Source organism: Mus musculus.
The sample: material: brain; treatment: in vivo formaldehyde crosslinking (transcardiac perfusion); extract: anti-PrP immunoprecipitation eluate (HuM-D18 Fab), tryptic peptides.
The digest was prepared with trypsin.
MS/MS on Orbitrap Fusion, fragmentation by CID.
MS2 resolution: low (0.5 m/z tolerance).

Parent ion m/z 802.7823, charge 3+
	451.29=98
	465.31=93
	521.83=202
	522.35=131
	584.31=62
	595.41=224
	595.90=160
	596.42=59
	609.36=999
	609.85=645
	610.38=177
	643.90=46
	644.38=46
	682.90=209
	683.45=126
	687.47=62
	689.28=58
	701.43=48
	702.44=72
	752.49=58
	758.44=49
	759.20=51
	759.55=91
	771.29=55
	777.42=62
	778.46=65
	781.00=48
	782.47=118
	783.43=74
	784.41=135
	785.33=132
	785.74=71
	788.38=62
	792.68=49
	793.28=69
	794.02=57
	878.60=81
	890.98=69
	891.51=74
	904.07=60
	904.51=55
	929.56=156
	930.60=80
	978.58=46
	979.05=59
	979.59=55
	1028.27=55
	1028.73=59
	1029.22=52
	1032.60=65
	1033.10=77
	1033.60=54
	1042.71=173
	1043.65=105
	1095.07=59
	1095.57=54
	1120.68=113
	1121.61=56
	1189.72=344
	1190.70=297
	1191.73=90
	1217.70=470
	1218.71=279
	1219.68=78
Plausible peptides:
- RTVAAPSVFIFPPSDEQLK(itraq8)	0.99
PTMs: an iTRAQ 8-plex tag on K19
Calculated monoisotopic mass: 2405.3262 Da
Intensity explained: 56%
Backbone bonds with an ion: 7 of 18
Precursor neutral mass: 2405.325 Da
Residues the ladder does not order: R1-S7, P13-L18
Labelled peaks:
	451.29=98 y1
	465.31=93 b9^2
	521.83=202 b10^2
	522.35=131 ?
	584.31=62 ?
	595.41=224 b11^2
	595.90=160 ?
	596.42=59 ?
	609.36=999 y8^2
	609.85=645 ?
	610.38=177 ?
	643.90=46 b12^2
	644.38=46 ?
	682.90=209 y9^2
	683.45=126 b7
	687.47=62 ?
	689.28=58 ?
	701.43=48 ?
	702.44=72 ?
	752.49=58 ?
	758.44=49 ?
	759.20=51 ?
	759.55=91 ?
	771.29=55 ?
	777.42=62 ?
	778.46=65 ?
	781.00=48 ?
	782.47=118 b8
	783.43=74 b8 isotope
	784.41=135 b15-H2O^2
	785.33=132 ?
	785.74=71 ?
	788.38=62 ?
	792.68=49 ?
	793.28=69 ?
	794.02=57 ?
	878.60=81 ?
	890.98=69 ?
	891.51=74 ?
	904.07=60 ?
	904.51=55 ?
	929.56=156 b9
	930.60=80 b9 isotope
	978.58=46 b18^2
	979.05=59 ?
	979.59=55 ?
	1028.27=55 ?
	1028.73=59 ?
	1029.22=52 ?
	1032.60=65 ?
	1033.10=77 ?
	1033.60=54 ?
	1042.71=173 b10
	1043.65=105 b10 isotope
	1095.07=59 ?
	1095.57=54 ?
	1120.68=113 y7
	1121.61=56 y7 isotope
	1189.72=344 b11
	1190.70=297 b11 isotope
	1191.73=90 ?
	1217.70=470 y8
	1218.71=279 y8 isotope
	1219.68=78 ?